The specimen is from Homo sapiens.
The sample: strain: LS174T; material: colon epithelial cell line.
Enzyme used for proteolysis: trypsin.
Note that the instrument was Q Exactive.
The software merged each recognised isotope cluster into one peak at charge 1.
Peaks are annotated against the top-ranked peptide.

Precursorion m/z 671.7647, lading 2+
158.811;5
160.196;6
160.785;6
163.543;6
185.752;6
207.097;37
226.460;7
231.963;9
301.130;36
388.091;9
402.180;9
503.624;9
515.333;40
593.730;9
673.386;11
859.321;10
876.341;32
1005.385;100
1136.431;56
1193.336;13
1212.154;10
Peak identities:
- y2 +TS, 207.097
- b2 +YH, 301.130
- b3 +T, 402.180
- b8, 876.341
- b9 +E, 1005.385
- b10 +M, 1136.431
- b8-NH3, 859.321
Assignment: YHTSQSGDEMTS, probability 0.85 / none of these, probability 0.15
Mods: none | Molecular formula: C53H79N15O24S | Calculated mass: 1341.5143 Da | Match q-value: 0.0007 | Protein match: Heat shock protein HSP 90-beta (HSP90AB1, P08238) | Taxon: Homo sapiens | Order not fixed by the main ion series: Y1-H2, S4-D8, T11-S12